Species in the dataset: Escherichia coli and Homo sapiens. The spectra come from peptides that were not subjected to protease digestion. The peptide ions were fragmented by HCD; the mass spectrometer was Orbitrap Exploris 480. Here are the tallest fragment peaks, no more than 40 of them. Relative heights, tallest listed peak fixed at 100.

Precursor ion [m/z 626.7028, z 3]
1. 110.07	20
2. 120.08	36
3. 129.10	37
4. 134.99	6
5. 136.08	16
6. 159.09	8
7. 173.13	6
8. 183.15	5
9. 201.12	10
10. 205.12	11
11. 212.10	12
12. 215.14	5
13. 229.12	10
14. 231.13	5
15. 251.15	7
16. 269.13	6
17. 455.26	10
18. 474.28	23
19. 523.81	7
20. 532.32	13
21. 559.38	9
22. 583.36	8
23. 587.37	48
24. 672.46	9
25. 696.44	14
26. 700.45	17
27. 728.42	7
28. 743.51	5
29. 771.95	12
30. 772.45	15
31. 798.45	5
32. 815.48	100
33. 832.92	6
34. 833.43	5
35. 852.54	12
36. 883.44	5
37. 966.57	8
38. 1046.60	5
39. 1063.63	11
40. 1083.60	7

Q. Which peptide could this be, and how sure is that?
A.
1) RGLFIIDPNGVIKHLSV - secure, 99%

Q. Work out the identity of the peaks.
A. imm H at 110.07, imm F at 120.08, internal LS-CO at 173.13, internal LS at 201.12, y2 at 205.12, internal PN at 212.10, internal ID at 229.12, internal HL at 251.15, internal PNG at 269.13, y4 at 455.26, b4 at 474.28, y10-NH3 2+ at 523.81, y10 2+ at 532.32, a5 at 559.38, y5 at 583.36, b5 at 587.37, a6 at 672.46, y6 at 696.44, b6 at 700.45, b14-H2O 2+ at 771.95, b14-NH3 2+ at 772.45, b7-NH3 at 798.45, b7 at 815.48, y8 at 852.54, y9 at 966.57, y10-NH3 at 1046.60, y10 at 1063.63, b10 at 1083.60

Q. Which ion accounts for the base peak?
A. Ion b7 is the peak at m/z 815.48: the first 7 residues (RGLFIID), charge 1+.

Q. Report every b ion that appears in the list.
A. b4, b5, b6, b7 and b10.

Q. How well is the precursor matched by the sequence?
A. The calculated m/z comes out at 626.7035, for an error of -1.1 ppm.